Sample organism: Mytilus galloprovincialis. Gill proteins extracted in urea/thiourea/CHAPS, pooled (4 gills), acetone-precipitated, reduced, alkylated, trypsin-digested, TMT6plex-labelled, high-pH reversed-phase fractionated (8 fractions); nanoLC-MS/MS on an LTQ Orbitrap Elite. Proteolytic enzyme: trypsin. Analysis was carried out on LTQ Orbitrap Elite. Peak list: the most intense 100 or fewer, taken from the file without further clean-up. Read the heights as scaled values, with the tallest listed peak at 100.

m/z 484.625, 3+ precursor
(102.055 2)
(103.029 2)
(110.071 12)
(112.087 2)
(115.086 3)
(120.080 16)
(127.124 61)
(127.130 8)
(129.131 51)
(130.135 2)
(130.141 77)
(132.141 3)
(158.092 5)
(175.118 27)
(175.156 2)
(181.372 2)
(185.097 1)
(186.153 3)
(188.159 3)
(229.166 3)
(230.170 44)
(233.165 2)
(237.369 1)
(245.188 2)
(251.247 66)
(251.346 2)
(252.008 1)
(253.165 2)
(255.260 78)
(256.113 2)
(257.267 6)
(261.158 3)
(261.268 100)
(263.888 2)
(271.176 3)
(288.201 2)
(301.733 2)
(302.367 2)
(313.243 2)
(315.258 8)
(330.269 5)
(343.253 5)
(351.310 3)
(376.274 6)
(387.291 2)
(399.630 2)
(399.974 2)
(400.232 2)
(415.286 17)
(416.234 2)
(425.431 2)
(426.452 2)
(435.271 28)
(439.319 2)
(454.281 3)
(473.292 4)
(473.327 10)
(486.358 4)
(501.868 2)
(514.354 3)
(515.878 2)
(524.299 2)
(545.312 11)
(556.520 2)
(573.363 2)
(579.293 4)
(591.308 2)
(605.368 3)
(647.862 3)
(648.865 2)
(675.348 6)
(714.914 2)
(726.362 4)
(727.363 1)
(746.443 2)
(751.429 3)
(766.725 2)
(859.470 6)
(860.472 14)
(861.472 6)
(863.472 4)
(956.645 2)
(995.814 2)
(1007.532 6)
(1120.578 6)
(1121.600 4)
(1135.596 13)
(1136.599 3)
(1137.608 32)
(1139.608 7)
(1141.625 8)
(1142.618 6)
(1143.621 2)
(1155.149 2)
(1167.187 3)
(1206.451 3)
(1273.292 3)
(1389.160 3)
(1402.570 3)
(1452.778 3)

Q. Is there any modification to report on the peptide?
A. Yes. The peptide carries the following: a TMT 6/10/11-plex tag on the N-terminus and a TMT 6/10/11-plex tag on K4.

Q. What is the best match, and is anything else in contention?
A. [TMT6plex]-LSDK[TMT6plex]DFLR 95%

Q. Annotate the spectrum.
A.
m/z 112.09: imm R-NH3
m/z 120.08: imm F
m/z 127.12: reporter ion
m/z 127.13: reporter ion
m/z 129.13: reporter ion
m/z 130.14: reporter ion
m/z 130.14: reporter ion
m/z 158.09: y1-NH3
m/z 175.12: y1
m/z 230.17: tag ion
m/z 271.18: y2-NH3
m/z 288.20: y2
m/z 315.26: a1
m/z 343.25: b1
m/z 435.27: y3
m/z 454.28: y5++
m/z 545.31: b3

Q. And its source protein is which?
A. Dynein heavy chain, axonemal (MGAL_10B022464, A0A8B6CV28), residues 403 to 410.

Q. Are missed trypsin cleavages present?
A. The missed-cleavage count is 1, with no cut after K4.

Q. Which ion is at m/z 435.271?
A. The identity of the m/z 435.271 peak is y3: the last 3 residues (FLR), charge 1+.